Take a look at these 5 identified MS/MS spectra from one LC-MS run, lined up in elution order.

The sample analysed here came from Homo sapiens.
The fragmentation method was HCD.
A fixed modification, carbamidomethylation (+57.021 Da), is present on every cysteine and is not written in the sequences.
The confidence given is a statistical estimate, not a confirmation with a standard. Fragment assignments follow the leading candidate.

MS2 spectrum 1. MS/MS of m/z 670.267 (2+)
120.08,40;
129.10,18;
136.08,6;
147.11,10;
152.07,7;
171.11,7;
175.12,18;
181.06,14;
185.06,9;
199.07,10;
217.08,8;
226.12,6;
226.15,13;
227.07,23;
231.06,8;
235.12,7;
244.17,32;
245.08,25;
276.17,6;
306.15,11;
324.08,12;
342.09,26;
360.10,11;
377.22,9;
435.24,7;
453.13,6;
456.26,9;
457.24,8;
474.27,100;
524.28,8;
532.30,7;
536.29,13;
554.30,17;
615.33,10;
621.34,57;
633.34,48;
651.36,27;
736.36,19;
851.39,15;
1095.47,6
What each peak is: 120.08 [imm F]; 175.12 [y1]; 217.08 [a2]; 227.07 [b2-H2O]; 231.06 [int(DD)]; 245.08 [b2]; 276.17 [y2]; 342.09 [b3-H2O]; 360.10 [b3]; 377.22 [y3]; 456.26 [y4-H2O]; 457.24 [y4-NH3]; 474.27 [y4]; 621.34 [y5]; 736.36 [y6]; 851.39 [y7]
Candidates: {"EDDEDDFPTTR": 0.99}
Modifications: none; Calculated mass: 1338.5212 Da; From protein: Ceramide transfer protein (CERT1, Q9Y5P4); Protein's organism: Homo sapiens

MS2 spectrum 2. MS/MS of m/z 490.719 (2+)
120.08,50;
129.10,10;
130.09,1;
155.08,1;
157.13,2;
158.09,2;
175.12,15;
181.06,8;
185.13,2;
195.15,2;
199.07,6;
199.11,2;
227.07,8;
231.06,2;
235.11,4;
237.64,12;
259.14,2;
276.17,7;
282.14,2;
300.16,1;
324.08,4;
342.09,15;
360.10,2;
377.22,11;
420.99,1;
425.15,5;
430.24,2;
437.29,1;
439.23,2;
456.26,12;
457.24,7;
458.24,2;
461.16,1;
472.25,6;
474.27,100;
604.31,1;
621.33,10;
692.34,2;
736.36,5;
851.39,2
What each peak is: 120.08 [imm F]; 158.09 [y1-NH3]; 175.12 [y1]; 199.11 [int(PT)]; 227.07 [b2-H2O]; 231.06 [int(DD)]; 237.64 [y4 2+]; 259.14 [y2-NH3]; 276.17 [y2]; 282.14 [int(PTT-H2O)]; 300.16 [int(PTT)]; 342.09 [b3-H2O]; 360.10 [b3]; 377.22 [y3]; 456.26 [y4-H2O]; 457.24 [y4-NH3]; 474.27 [y4]; 604.31 [y5-NH3]; 621.33 [y5]; 736.36 [y6]; 851.39 [y7]
Candidates: {"EDDFPTTR": 0.99}
Modifications: none; Calculated mass: 979.4247 Da; From protein: Ceramide transfer protein (CERT1, Q9Y5P4); Protein's organism: Homo sapiens

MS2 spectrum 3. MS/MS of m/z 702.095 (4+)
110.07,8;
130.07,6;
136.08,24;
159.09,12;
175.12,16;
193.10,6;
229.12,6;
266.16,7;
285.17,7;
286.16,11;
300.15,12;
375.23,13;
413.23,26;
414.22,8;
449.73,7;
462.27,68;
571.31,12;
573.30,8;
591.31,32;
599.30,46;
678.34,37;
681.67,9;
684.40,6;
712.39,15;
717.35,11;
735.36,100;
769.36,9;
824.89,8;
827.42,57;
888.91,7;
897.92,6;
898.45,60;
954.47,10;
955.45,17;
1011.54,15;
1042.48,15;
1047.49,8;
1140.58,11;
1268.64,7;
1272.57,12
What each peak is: 110.07 [imm H]; 136.08 [imm Y]; 159.09 [imm W]; 175.12 [y1]; 229.12 [int(ID)]; 266.16 [int(HK)]; 285.17 [b2]; 300.15 [b4 2+]; 375.23 [y3]; 413.23 [b3]; 449.73 [b7 2+]; 462.27 [y4]; 571.31 [a4]; 573.30 [y5-H2O]; 591.31 [y5]; 599.30 [b4]; 678.34 [y6]; 684.40 [a5]; 712.39 [b5]; 717.35 [y7-H2O]; 735.36 [y7]; 769.36 [y14 2+]; 824.89 [y15-NH3 2+]; 827.42 [b6]; 888.91 [y16-H2O 2+]; 897.92 [y16 2+]; 898.45 [b7]; 954.47 [b16 2+]; 955.45 [y9]; 1011.54 [b8]; 1042.48 [y10]; 1047.49 [y19 2+]; 1140.58 [b9]; 1268.64 [b10]; 1272.57 [y12]
Candidates: {"RQQWIDAIEQHKTESGYGSESSLR": 0.99}
Modifications: none; Calculated mass: 2804.3478 Da; From protein: Ceramide transfer protein (CERT1, Q9Y5P4); Protein's organism: Homo sapiens

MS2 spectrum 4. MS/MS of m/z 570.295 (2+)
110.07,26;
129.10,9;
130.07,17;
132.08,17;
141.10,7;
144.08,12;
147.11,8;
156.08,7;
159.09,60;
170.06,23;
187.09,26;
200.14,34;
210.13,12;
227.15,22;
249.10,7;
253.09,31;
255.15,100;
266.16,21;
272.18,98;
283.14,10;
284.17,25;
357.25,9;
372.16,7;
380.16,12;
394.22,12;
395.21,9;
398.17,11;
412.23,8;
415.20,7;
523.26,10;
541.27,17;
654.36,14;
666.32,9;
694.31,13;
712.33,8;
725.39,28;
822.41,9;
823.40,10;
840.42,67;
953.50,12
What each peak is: 110.07 [imm H]; 129.10 [y1-H2O]; 147.11 [y1]; 159.09 [imm W]; 266.16 [y2-H2O]; 272.18 [a2]; 284.17 [y2]; 394.22 [y3-H2O]; 412.23 [y3]; 415.20 [b3]; 523.26 [y4-H2O]; 541.27 [y4]; 654.36 [y5]; 725.39 [y6]; 822.41 [y7-H2O]; 823.40 [y7-NH3]; 840.42 [y7]; 953.50 [y8]
Candidates: {"WIDAIEQHK": 0.99}
Modifications: none; Calculated mass: 1138.5771 Da; From protein: Ceramide transfer protein (CERT1, Q9Y5P4); Protein's organism: Homo sapiens

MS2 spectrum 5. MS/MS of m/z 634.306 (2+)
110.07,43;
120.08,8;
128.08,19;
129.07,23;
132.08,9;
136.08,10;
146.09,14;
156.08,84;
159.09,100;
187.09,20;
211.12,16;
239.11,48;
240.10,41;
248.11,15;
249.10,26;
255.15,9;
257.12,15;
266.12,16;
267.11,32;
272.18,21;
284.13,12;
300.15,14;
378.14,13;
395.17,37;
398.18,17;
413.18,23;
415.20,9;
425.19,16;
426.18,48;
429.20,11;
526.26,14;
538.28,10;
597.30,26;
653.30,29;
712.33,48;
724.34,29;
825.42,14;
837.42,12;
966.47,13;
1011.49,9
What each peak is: 110.07 [imm H]; 156.08 [y1]; 159.09 [imm W]; 239.11 [b2-H2O]; 240.10 [b2-NH3]; 257.12 [b2]; 266.12 [y2-H2O]; 267.11 [y2-NH3]; 284.13 [y2]; 300.15 [int(IDA)]; 395.17 [y3-H2O]; 413.18 [y3]; 415.20 [int(WID)]; 425.19 [b3-H2O]; 426.18 [b3-NH3]; 429.20 [int(DAIE)]; 526.26 [y4]; 538.28 [b4-H2O]; 597.30 [y5]; 653.30 [b5-H2O]; 712.33 [y6]; 724.34 [b6-H2O]; 825.42 [y7]; 837.42 [b7-H2O]; 966.47 [b8-H2O]; 1011.49 [y8]
Candidates: {"QQWIDAIEQH": 0.99}
Modifications: none; Calculated mass: 1266.5993 Da; From protein: Ceramide transfer protein (CERT1, Q9Y5P4); Protein's organism: Homo sapiens